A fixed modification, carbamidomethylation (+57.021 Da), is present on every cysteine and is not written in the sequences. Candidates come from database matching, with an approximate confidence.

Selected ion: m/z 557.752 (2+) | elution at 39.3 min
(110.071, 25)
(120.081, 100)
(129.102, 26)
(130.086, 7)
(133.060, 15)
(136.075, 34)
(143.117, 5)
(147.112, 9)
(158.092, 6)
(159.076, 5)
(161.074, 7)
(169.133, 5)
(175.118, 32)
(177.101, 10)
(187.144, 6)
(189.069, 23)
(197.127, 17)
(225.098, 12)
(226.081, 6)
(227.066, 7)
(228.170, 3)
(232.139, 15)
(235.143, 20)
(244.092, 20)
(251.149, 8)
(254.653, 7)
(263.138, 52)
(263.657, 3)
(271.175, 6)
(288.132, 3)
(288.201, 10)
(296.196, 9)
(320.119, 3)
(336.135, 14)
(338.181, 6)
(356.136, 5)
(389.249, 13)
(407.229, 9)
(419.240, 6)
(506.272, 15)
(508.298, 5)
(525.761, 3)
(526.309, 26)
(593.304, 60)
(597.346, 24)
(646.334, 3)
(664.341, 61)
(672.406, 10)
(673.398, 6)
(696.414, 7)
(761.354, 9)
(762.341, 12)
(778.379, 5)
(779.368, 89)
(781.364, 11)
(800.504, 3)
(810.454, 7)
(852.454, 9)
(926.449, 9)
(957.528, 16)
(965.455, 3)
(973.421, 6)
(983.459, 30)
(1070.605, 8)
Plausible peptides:
  MGFN[Deamidated]ASSMLR - 99%
Modifications: deamidation on N4
Molecular formula: C46H75N13O15S2
Share of listed intensity explained: 49%
Backbone bonds with an ion: 9 of 9
Measured neutral mass: 1113.489 Da
Order not fixed by the main ion series: none
Fragment matches:
(110.071, 25) n/a
(120.081, 100) immonium F
(129.102, 26) n/a
(130.086, 7) n/a
(133.060, 15) n/a
(136.075, 34) n/a
(143.117, 5) n/a
(147.112, 9) n/a
(158.092, 6) y(1)-NH3
(159.076, 5) int. AS
(161.074, 7) a(2)
(169.133, 5) n/a
(175.118, 32) y(1)
(177.101, 10) n/a
(187.144, 6) n/a
(189.069, 23) b(2)
(197.127, 17) n/a
(225.098, 12) n/a
(226.081, 6) n/a
(227.066, 7) n/a
(228.170, 3) n/a
(232.139, 15) n/a
(235.143, 20) n/a
(244.092, 20) n/a
(251.149, 8) n/a
(254.653, 7) n/a
(263.138, 52) n/a
(263.657, 3) n/a
(271.175, 6) y(2)-NH3
(288.132, 3) n/a
(288.201, 10) y(2)
(296.196, 9) n/a
(320.119, 3) n/a
(336.135, 14) b(3)
(338.181, 6) n/a
(356.136, 5) n/a
(389.249, 13) n/a
(407.229, 9) n/a
(419.240, 6) y(3)
(506.272, 15) y(4)
(508.298, 5) n/a
(525.761, 3) n/a
(526.309, 26) n/a
(593.304, 60) y(5)
(597.346, 24) n/a
(646.334, 3) y(6)-H2O
(664.341, 61) y(6)
(672.406, 10) n/a
(673.398, 6) n/a
(696.414, 7) n/a
(761.354, 9) y(7)-H2O
(762.341, 12) y(7)-NH3
(778.379, 5) n/a
(779.368, 89) y(7)
(781.364, 11) n/a
(800.504, 3) n/a
(810.454, 7) n/a
(852.454, 9) n/a
(926.449, 9) n/a
(957.528, 16) n/a
(965.455, 3) y(9)-H2O
(973.421, 6) n/a
(983.459, 30) y(9)
(1070.605, 8) n/a

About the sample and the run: The sample material stems from Homo sapiens. The proteins had been digested by trypsin. Frag. method: HCD.